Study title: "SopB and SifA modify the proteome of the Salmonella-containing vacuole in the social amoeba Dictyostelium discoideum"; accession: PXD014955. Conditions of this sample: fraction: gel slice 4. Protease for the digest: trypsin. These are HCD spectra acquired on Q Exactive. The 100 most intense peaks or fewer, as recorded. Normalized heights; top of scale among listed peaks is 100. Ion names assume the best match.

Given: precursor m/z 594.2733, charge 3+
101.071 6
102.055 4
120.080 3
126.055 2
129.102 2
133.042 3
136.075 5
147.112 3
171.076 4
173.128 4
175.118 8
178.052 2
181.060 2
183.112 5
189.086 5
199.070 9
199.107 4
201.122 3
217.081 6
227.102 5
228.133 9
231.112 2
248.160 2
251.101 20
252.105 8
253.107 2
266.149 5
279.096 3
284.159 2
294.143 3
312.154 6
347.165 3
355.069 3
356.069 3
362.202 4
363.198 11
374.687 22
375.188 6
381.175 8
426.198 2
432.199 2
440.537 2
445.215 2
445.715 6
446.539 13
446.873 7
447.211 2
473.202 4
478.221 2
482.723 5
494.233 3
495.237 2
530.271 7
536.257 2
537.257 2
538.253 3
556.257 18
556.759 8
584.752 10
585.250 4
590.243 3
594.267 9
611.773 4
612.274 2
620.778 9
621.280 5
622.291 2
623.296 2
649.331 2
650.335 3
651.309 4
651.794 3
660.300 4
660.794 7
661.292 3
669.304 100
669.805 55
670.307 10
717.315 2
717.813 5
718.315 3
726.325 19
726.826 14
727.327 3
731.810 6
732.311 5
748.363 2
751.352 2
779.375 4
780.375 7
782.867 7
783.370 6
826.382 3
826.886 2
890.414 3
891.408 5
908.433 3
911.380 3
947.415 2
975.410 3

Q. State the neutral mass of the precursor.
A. Neutral mass: 1779.798 Da; formula: (m/z − 1.00728) × 3.

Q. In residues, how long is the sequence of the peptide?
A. 15 residues.

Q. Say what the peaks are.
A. 102.055 [a1] | 120.080 [imm. F] | 173.128 [internal SL-CO] | 175.118 [y1] | 183.112 [internal SL-H2O] | 189.086 [a2] | 199.070 [b2-H2O] | 199.107 [internal PE-CO] | 201.122 [internal SL] | 217.081 [b2] | 227.102 [internal PE] | 228.133 [internal LN] | 312.154 [b3-H2O] | 363.198 [y3] | 374.687 [y6²⁺] | 375.188 [y6²⁺ isotope] | 426.198 [b4-H2O] | 432.199 [y7²⁺] | 478.221 [y4] | 482.723 [y8²⁺] | 556.257 [y9²⁺] | 556.759 [y9²⁺ isotope] | 590.243 [internal PEFTD] | 611.773 [y10-H2O²⁺] | 612.274 [y10-H2O²⁺ isotope] | 620.778 [y10²⁺] | 621.280 [y10²⁺ isotope] | 660.300 [y11-H2O²⁺] | 660.794 [y11-NH3²⁺] | 661.292 [y11-NH3²⁺ isotope] | 669.304 [y11²⁺] | 669.805 [y11²⁺ isotope] | 670.307 [y11²⁺ 2nd isotope] | 717.315 [y12-H2O²⁺] | 717.813 [y12-NH3²⁺] | 718.315 [y12-NH3²⁺ isotope] | 726.325 [y12²⁺] | 726.826 [y12²⁺ isotope] | 727.327 [y12²⁺ 2nd isotope] | 748.363 [y6] | 782.867 [y13²⁺] | 783.370 [y13²⁺ isotope] | 826.382 [y14²⁺] | 826.886 [y14²⁺ isotope] | 947.415 [y8-NH3]

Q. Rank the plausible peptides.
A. ESLNPEFTDNRDSTR, near certain

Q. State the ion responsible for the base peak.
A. m/z 669.304: y11²⁺, the last 11 residues (PEFTDNRDSTR), charge 2+.

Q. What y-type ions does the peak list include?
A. y1, y3, y4, y6, y7, y8, y9, y10, y11, y12, y13 and y14.